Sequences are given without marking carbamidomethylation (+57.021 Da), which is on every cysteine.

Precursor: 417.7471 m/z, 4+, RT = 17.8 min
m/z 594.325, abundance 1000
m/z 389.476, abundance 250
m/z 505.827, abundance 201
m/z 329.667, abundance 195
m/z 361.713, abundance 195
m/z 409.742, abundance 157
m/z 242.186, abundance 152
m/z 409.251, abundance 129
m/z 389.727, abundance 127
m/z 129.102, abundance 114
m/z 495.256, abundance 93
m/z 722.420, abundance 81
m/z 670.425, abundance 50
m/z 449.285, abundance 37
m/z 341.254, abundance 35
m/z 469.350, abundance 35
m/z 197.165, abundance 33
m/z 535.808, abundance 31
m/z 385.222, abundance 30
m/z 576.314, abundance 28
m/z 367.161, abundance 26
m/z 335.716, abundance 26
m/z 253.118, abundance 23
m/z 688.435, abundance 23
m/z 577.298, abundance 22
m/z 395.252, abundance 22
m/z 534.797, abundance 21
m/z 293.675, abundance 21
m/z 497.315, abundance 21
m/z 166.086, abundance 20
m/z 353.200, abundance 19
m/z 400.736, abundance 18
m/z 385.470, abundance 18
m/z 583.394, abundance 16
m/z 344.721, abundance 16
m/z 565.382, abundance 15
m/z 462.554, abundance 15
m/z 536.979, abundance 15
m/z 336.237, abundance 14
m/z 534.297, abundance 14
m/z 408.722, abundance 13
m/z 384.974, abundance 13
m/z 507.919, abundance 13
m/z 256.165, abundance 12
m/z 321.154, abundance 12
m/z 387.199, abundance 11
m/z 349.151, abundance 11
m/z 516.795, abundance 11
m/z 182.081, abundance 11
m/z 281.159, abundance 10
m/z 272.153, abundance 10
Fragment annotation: 336.237 y5++, 505.827 y8++ +PIE, 387.199 b3 +RTE, 272.153 b4++ +R, 329.667 b5++ +D, 497.315 y8-NH3++, 321.154 b5-NH3++
Possible sequences:
  RTERDPIERVKRL 0.90
Mods: none
Chemical formula: C70H126N26O21
Mass error: +0.1 ppm
Bonds covered: 4 of 12
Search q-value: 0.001
Protein match: Pyruvate dehydrogenase E1 component subunit alpha (CHLRE_07g337650v5, A0A2K3DKC3)
Residues: 312-324
Neutral mass: 1666.959 Da
Specificity: one end was not made by the enzyme

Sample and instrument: The analysed material came from Chlamydomonas reinhardtii. Co-fractionation and crosslinking mass spectrometry to discover conserved protein complexes in Chlamydomonas reinhardtii. A native cell extract was separated by size exclusion chromatography. Each fraction was crosslinked with DSSO and digested with trypsin or chymotrypsin, and each digest was run twice. Sample conditions: run type: fraction series; strain: UTEX 90; material: whole-cell native extract; treatment: DSSO crosslinking (0.5 mM, 1 hour); extract: size exclusion chromatography fraction of native extract; fraction: SEC fraction 14. Protease for the digest: chymotrypsin. Measured on Orbitrap Fusion Lumos (CID).